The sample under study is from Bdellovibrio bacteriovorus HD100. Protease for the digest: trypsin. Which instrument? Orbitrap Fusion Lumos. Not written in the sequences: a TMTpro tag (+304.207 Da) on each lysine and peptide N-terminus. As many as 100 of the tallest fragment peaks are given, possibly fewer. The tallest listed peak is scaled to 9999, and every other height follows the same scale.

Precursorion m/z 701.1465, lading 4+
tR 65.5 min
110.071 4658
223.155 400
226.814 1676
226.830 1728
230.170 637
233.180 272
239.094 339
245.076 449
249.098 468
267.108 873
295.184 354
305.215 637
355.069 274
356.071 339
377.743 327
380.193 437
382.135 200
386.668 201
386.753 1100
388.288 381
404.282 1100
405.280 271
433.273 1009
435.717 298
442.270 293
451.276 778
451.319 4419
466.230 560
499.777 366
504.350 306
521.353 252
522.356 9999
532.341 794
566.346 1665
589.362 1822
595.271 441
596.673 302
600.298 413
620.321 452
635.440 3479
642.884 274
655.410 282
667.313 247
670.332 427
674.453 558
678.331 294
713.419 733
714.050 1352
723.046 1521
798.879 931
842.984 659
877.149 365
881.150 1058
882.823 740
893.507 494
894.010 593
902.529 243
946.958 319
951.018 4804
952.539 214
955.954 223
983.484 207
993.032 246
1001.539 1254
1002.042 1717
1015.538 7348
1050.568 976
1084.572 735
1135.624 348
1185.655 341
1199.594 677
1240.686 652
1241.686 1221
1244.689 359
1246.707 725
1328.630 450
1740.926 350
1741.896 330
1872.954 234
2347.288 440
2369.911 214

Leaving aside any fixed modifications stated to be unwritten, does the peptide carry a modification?
No reportable modification.

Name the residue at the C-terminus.
That is lysine (K).

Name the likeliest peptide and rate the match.
QVGIPSELRTEGLTDEHIAK
Chance of being right: 99%

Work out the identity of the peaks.
451.319 → y1
522.356 → y2
635.440 → y3
386.753 → y4^2+
451.276 → y5^2+
894.010 → y13^2+
1002.042 → y15^2+
1050.568 → y16^2+
1135.624 → y18^2+
433.273 → b1
532.341 → b2
589.362 → b3
642.884 → b9^2+
842.984 → b13^2+
893.507 → b14^2+
951.018 → b15^2+
1015.538 → b16^2+
723.046 → b17^3+
442.270 → y5-18^2+
499.777 → y6-18^2+
993.032 → y15-18^2+
405.280 → a1
504.350 → a2
245.076 → int DE
249.098 → int EH-18
267.108 → int EH
380.193 → int EHI
382.135 → int DEH
110.071 → imm H
305.215 → intact tag